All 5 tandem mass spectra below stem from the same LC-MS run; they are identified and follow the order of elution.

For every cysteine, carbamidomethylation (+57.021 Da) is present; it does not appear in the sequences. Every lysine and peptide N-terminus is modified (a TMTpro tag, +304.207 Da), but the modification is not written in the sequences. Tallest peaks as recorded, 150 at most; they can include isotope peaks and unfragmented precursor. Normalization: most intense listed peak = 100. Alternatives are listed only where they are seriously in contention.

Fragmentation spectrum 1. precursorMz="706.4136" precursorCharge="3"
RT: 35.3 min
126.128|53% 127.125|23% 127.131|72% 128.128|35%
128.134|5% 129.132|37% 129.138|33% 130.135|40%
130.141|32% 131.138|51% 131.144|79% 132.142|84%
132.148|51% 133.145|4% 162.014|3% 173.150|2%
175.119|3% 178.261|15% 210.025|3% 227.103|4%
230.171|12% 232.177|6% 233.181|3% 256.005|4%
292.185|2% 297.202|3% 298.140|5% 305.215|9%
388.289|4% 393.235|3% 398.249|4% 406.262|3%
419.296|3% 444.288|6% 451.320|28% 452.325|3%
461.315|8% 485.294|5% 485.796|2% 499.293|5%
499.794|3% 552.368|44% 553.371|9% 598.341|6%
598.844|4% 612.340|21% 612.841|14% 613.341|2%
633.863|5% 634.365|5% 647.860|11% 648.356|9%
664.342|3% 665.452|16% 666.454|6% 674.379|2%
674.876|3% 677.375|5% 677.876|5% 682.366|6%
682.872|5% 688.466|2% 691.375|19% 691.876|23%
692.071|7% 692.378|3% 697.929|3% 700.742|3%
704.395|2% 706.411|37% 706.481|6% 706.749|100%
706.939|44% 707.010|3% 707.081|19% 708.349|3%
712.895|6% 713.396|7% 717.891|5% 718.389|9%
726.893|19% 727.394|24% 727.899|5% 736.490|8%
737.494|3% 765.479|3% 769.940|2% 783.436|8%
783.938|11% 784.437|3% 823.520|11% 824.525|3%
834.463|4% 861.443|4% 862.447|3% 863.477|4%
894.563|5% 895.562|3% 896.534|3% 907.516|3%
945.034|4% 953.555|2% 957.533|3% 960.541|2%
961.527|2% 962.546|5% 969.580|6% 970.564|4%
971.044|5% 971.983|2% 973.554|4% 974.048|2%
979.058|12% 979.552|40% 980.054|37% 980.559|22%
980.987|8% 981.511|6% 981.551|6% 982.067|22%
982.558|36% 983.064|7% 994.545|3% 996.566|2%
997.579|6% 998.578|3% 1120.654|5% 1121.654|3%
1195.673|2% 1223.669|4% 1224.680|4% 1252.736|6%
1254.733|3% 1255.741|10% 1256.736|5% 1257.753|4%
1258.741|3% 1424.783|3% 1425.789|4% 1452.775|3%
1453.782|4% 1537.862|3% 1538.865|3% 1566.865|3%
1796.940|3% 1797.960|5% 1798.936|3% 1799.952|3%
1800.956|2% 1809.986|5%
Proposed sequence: RPGPPSTPEASAITK [0.99]
Formula: C81[13C]14H159N21[15N]4O28; Calculated mass: 2116.2137 Da; Precursor neutral mass: 2116.219 Da; Residues whose order the peaks leave open: P2-S6, P8-E9
Peak identities:
ion	m/z
reporter	126.128
reporter	127.125
reporter	127.131
reporter	128.128
reporter	128.134
reporter	129.132
reporter	129.138
reporter	130.135
reporter	130.141
reporter	131.138
reporter	131.144
reporter	132.142
reporter	132.148
reporter	133.145
PEA internal	298.140
whole tag	305.215
y1	451.320
y1 13C	452.325
b1	461.315
b7 2+	499.293
b7 2+ 13C	499.794
y2	552.368
y2 13C	553.371
b9 2+	612.340
b9 2+ 13C	612.841
b9 2+ 13C2	613.341
b10 2+	647.860
b10 2+ 13C	648.356
y3	665.452
y3 13C	666.454
b11-H2O 2+	682.366
b11-H2O 2+ 13C	682.872
b11 2+	691.375
b11 2+ 13C	691.876
b11 2+ 13C2	692.378
precursor-NH3 3+	700.742
precursor 3+	706.411
b12-H2O 2+	717.891
b12 2+	726.893
b12 2+ 13C	727.394
b12 2+ 13C2	727.899
y4	736.490
y4 13C	737.494
b13 2+	783.436
b13 2+ 13C	783.938
b13 2+ 13C2	784.437
y5	823.520
y5 13C	824.525
y6	894.563
y6 13C	895.562
b6	896.534
a7	969.580
b7	997.579
b7 13C	998.578
y8	1120.654
y8 13C	1121.654
a9	1195.673
b9	1223.669
b9 13C	1224.680
a12	1424.783
a12 13C	1425.789
b12	1452.775
b12 13C	1453.782

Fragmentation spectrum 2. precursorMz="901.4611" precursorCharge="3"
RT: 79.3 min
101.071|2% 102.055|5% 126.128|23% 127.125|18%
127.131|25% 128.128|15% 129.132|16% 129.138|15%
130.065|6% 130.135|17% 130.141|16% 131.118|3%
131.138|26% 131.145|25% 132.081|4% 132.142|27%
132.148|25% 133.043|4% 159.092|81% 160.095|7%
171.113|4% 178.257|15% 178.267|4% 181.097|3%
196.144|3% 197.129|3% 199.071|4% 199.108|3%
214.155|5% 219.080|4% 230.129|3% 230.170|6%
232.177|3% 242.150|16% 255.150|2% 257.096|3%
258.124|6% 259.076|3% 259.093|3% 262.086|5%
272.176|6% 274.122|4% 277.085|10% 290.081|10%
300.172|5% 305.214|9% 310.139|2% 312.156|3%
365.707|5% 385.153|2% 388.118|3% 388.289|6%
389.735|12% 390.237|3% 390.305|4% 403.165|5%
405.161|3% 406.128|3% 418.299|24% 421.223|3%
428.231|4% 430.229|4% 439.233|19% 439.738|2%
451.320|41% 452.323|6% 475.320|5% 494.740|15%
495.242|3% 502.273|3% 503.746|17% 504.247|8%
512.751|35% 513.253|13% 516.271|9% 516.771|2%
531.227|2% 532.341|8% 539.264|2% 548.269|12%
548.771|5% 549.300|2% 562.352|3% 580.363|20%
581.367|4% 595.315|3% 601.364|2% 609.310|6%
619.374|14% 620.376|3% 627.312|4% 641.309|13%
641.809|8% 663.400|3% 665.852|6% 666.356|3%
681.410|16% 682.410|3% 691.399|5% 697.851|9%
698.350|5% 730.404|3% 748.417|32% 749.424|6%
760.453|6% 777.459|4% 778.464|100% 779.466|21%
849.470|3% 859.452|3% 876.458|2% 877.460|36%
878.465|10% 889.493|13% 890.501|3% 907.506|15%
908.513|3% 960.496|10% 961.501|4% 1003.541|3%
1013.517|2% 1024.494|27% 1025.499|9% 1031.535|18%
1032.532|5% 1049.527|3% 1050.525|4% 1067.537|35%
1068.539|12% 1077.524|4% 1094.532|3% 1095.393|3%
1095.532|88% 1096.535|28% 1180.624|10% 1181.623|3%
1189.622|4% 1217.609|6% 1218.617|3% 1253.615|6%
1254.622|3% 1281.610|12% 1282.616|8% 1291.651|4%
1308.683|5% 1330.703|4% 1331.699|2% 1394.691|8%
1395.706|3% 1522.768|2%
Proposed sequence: IGGSEEM[Oxidation]AWLQICEPTEK [0.99]
Formula: C105[13C]14H190N24[15N]4O38S2; Calculated mass: 2701.3588 Da; Precursor neutral mass: 2701.361 Da; Residues whose order the peaks leave open: none
Peak identities:
ion	m/z
imm Q	101.071
imm E	102.055
reporter	126.128
reporter	127.125
reporter	127.131
reporter	128.128
reporter	129.132
reporter	129.138
reporter	130.135
reporter	130.141
reporter	131.138
reporter	131.145
reporter	132.142
reporter	132.148
imm C(cam)	133.043
imm W	159.092
imm W 13C	160.095
PT-CO internal	171.113
PT-H2O internal	181.097
PT internal	199.108
LQ-CO internal	214.155
M[Oxidation]A internal	219.080
AW-CO internal	230.129
LQ internal	242.150
AW internal	258.124
EM[Oxidation]-H2O internal	259.076
EE internal	259.093
CE-CO internal	262.086
WL-CO internal	272.176
IC internal	274.122
EM[Oxidation] internal	277.085
CE internal	290.081
WL internal	300.172
whole tag	305.214
ICE-H2O internal	385.153
EEM[Oxidation]-H2O internal	388.118
y4 2+	389.735
y4 2+ 13C	390.237
a1	390.305
ICE internal	403.165
M[Oxidation]AW internal	405.161
EEM[Oxidation] internal	406.128
b1	418.299
WLQ internal	428.231
y1	451.320
y1 13C	452.323
b2	475.320
QICE internal	531.227
b3	532.341
y2-H2O	562.352
y2	580.363
y2 13C	581.367
b4-H2O	601.364
b4	619.374
b4 13C	620.376
y3-H2O	663.400
y3	681.410
y3 13C	682.410
b5-H2O	730.404
b5	748.417
b5 13C	749.424
y4-H2O	760.453
y4	778.464
y4 13C	779.466
a6	849.470
b6-H2O	859.452
b6	877.460
b6 13C	878.465
y5-H2O	889.493
y5-H2O 13C	890.501
y5	907.506
y5 13C	908.513
b7-CH4SO	960.496
b7-CH4SO 13C	961.501
b7	1024.494
b7 13C	1025.499
b8-CH4SO	1031.535
b8-CH4SO 13C	1032.532
y6-H2O	1049.527
y6-H2O 13C	1050.525
y6	1067.537
y6 13C	1068.539
b8-H2O	1077.524
b8	1095.532
b8 13C	1096.535
y7	1180.624
y7 13C	1181.623
b9-CH4SO	1217.609
b9-CH4SO 13C	1218.617
a9	1253.615
a9 13C	1254.622
b9	1281.610
b9 13C	1282.616
y8-NH3	1291.651
y8	1308.683
b10-CH4SO	1330.703
b10-CH4SO 13C	1331.699
b10	1394.691
b10 13C	1395.706

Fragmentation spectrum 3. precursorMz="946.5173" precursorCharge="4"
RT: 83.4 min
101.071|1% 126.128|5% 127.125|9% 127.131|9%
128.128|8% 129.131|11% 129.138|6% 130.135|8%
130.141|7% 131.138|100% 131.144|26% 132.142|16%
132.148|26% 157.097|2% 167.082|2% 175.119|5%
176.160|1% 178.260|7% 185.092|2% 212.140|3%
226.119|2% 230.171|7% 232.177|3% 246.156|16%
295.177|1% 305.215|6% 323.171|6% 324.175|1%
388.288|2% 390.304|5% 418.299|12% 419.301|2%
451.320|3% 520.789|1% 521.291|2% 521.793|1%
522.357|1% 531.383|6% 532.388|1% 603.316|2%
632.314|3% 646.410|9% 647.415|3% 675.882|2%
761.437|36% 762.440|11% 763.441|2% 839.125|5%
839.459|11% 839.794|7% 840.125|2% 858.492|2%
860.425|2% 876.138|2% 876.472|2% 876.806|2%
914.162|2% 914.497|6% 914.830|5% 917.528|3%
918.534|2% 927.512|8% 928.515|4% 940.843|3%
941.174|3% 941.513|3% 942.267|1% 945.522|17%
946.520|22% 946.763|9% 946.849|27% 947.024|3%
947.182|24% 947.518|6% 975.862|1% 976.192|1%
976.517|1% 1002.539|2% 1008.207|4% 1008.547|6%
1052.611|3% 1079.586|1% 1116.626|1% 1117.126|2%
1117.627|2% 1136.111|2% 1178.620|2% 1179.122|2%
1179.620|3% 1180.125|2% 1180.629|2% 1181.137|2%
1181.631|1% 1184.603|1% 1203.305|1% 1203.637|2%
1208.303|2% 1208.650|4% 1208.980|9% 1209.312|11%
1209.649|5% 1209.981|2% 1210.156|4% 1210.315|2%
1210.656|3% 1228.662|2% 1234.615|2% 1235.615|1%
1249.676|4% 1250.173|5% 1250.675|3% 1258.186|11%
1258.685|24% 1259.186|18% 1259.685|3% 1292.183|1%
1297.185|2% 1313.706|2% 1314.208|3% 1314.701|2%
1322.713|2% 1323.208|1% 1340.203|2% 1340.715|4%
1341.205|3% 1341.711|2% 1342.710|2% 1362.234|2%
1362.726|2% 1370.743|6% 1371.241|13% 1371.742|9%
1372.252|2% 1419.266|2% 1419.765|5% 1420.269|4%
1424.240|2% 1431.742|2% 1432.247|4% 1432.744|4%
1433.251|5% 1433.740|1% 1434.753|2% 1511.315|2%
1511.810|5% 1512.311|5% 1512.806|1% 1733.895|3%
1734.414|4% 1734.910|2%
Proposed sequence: SSEFYKVTTEEYQKAAEEVEAK [0.90]
Formula: C145[13C]28H272N30[15N]8O54; Calculated mass: 3782.0408 Da; Precursor neutral mass: 3782.040 Da; Residues whose order the peaks leave open: S1-K6, V7-A15, A16-E20
Peak identities:
ion	m/z
imm Q	101.071
reporter	126.128
reporter	127.125
reporter	127.131
reporter	128.128
reporter	129.131
reporter	129.138
reporter	130.135
reporter	130.141
reporter	131.138
reporter	131.144
reporter	132.142
reporter	132.148
whole tag	305.215
y1	451.320
y2	522.357
b6 2+	675.882
precursor-NH3 4+	942.267
precursor 4+	946.520
precursor 4+ 13C	946.763
y7	1079.586
Probable co-eluting peptide: ILDDPSPPQPGEEKLAALTAGGRVEWAEAR (4+, m/z 946.27): y1 175.119, y2 246.156, b2 531.383, y5 632.314, b3 646.410, b4 761.437, b5 858.492, y7 860.425, b6 945.522

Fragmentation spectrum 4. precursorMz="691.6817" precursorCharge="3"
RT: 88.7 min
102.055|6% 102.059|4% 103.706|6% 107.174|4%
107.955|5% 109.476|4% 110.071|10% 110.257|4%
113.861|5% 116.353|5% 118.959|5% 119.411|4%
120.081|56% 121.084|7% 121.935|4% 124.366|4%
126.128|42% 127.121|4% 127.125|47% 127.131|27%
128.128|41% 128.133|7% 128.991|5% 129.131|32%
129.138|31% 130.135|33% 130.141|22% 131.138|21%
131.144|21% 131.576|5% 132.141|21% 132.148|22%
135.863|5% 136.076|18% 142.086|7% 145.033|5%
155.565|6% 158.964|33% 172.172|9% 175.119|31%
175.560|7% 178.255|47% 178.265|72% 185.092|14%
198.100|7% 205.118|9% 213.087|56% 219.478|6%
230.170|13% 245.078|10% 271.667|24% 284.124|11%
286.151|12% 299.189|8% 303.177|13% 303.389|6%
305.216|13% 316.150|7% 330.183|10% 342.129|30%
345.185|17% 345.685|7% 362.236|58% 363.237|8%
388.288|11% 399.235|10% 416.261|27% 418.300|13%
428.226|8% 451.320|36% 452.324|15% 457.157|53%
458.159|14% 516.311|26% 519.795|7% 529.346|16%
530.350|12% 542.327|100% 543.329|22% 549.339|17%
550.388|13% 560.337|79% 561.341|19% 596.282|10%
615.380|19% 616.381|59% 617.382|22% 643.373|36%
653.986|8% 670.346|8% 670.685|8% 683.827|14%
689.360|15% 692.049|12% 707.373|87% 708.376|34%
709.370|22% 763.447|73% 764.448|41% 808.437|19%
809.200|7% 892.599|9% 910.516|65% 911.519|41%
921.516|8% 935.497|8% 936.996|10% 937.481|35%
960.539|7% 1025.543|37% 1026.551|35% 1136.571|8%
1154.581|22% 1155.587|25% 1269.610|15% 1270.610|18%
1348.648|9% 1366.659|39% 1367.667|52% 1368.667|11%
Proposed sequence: GPTM[Oxidation]PDEDFFSLIQR [0.99]
Formula: C86[13C]7H142N20[15N]2O29S; Calculated mass: 2072.0209 Da; Precursor neutral mass: 2072.023 Da; Residues whose order the peaks leave open: P2-T3
Peak identities:
ion	m/z
imm E	102.055
imm F	120.081
imm F 13C	121.084
reporter	126.128
reporter	127.121
reporter	127.125
reporter	127.131
reporter	128.128
reporter	128.133
reporter	129.131
reporter	129.138
reporter	130.135
reporter	130.141
reporter	131.138
reporter	131.144
reporter	132.141
reporter	132.148
y1	175.119
PD-CO internal	185.092
PD internal	213.087
DE internal	245.078
y2-NH3	286.151
y2	303.177
whole tag	305.216
PDE internal	342.129
b1	362.236
b1 13C	363.237
y3-NH3	399.235
y3	416.261
PDED internal	457.157
PDED internal 13C	458.159
y4	529.346
b3-H2O	542.327
b3-H2O 13C	543.329
b3	560.337
b3 13C	561.341
y5	616.381
y5 13C	617.382
b4-CH4SO	643.373
precursor-CH4SO 3+	670.346
precursor-CH4SO 3+ 13C	670.685
b4-H2O	689.360
b4	707.373
b4 13C	708.376
y6	763.447
y6 13C	764.448
y7	910.516
y7 13C	911.519
y8	1025.543
y8 13C	1026.551
y9-H2O	1136.571
y9	1154.581
y9 13C	1155.587
y10	1269.610
y10 13C	1270.610
y11-H2O	1348.648
y11	1366.659
y11 13C	1367.667
y11 13C2	1368.667

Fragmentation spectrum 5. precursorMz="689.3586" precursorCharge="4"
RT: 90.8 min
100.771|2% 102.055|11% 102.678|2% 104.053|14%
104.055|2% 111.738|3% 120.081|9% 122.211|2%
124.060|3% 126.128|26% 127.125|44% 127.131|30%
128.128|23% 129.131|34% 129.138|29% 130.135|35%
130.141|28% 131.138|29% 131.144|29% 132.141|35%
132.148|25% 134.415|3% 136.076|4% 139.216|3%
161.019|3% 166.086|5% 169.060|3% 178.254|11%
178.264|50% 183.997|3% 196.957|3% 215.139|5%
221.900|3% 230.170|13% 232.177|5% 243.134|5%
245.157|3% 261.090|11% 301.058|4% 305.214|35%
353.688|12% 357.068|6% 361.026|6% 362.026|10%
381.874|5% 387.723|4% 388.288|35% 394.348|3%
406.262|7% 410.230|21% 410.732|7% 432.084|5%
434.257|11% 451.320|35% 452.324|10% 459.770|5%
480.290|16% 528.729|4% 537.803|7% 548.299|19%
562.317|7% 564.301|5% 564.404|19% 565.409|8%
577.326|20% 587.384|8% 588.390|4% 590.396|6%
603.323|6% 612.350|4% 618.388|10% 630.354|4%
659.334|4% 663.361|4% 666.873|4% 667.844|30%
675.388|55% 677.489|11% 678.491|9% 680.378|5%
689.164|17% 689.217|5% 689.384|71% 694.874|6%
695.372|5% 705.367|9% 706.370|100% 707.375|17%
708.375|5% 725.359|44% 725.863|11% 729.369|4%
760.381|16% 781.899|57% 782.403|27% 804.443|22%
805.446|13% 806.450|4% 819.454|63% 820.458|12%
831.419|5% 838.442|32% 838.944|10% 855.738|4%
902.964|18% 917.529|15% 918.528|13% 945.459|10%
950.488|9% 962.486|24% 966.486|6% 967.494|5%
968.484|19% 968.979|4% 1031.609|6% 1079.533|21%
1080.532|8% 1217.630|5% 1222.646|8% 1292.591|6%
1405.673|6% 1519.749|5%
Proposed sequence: TGNELMEILDEMDQSHRK [0.99]
Formula: C103[13C]14H194N28[15N]4O39S2; Calculated mass: 2753.3973 Da; Precursor neutral mass: 2753.405 Da; Residues whose order the peaks leave open: G2-N3, Q14-R17
Peak identities:
ion	m/z
imm E	102.055
imm M	104.053
reporter	126.128
reporter	127.125
reporter	127.131
reporter	128.128
reporter	129.131
reporter	129.138
reporter	130.135
reporter	130.141
reporter	131.138
reporter	131.144
reporter	132.141
reporter	132.148
EL-CO internal	215.139
EL internal	243.134
ME internal	261.090
whole tag	305.214
b1	406.262
y1	451.320
y1 13C	452.324
y5 2+	480.290
y6 2+	537.803
b3	577.326
y2-NH3	590.396
y7 2+	603.323
y8-NH3 2+	659.334
y8 2+	667.844
b4	706.370
b4 13C	707.375
b4 13C2	708.375
y9 2+	725.359
y9 2+ 13C	725.863
y10 2+	781.899
y10 2+ 13C	782.403
b5	819.454
b5 13C	820.458
y11 2+	838.442
y11 2+ 13C	838.944
y12 2+	902.964
b6	950.488
y13 2+	968.484
y13 2+ 13C	968.979
b7	1079.533
b7 13C	1080.532

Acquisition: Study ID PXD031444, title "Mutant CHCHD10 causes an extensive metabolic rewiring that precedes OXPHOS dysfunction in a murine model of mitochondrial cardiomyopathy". Taxon: Mus musculus. Experimental condition: material: heart. The protease used was trypsin. Tandem mass spectra were obtained on Orbitrap Fusion Lumos by means of HCD fragmentation.